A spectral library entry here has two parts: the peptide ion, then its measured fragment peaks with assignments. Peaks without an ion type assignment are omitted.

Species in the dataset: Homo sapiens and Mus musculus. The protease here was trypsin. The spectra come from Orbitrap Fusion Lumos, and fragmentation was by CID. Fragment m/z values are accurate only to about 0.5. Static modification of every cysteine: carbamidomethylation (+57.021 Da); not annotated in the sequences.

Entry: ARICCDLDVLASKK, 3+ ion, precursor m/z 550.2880
433.3 [198] <y4>
437.3 [162] <y8++ or y11+++>
502.8 [215] <b8++>
546.4 [93] <y5>
574.6 [1000] <y10++>
645.5 [139] <y6>
760.5 [224] <y7>
776.3 [155] <b6>
777.3 [95] <b6 iso1>
1004.4 [106] <b8>
How sure: 0.99